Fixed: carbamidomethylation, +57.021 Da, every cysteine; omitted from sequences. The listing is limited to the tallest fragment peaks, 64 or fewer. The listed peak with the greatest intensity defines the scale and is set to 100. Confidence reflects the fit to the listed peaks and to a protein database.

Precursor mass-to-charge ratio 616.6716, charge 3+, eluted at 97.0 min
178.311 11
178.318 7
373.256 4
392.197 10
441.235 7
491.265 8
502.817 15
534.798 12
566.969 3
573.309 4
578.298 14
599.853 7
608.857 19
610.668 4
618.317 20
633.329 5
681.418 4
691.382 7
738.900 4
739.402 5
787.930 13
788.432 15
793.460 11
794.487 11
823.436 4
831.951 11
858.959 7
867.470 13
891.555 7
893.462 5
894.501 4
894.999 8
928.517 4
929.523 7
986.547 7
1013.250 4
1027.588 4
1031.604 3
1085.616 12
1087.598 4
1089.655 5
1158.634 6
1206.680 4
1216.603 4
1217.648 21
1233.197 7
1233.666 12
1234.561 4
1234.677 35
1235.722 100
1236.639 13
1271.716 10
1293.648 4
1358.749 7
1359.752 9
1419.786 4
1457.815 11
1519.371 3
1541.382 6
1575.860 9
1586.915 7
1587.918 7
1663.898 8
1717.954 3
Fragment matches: y6 (633.33), z11 (1158.63), z12 (1271.72), z13 (1358.75), z14 (1457.82), z15²⁺ (793.46), b15²⁺ (823.44), b16²⁺ (858.96), c3 (392.20), c4 (491.27), c5 (578.30), c6 (691.38), c13²⁺ (738.90), c14 (1575.86), c14²⁺ (788.43), c15²⁺ (831.95), c16²⁺ (867.47), z6+H (618.32), z13+H (1359.75), z15+H (1586.92), z16+H (1717.95), parent-H2O³⁺ (610.67), c13²⁺+i (739.40), z15+H+i (1587.92)
Suggested sequence: DMKVSLKTALQPM[Oxidation]VSAL
Estimated probability: 99%
Modified residues: oxidation on M13 | Monoisotopic mass: 1846.9896 Da | Matched intensity: 33% | Bonds covered: 10 of 16 | Source protein: Uromodulin (UMOD, P07911) | Position in protein: 430-446 | Protein's organism: Homo sapiens | Neutral mass: 1846.993 Da

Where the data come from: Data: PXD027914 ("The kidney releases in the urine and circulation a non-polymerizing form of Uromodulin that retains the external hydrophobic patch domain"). The sample originates from Homo sapiens. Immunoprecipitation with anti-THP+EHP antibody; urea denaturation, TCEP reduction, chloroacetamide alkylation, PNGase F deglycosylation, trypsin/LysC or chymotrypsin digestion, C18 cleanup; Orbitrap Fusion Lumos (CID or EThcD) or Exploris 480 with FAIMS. Recorded for this sample: method: Orbitrap Fusion Lumos, chymotrypsin digest, EThcD. Digestion was done with chymotrypsin. Frag. method: EThcD.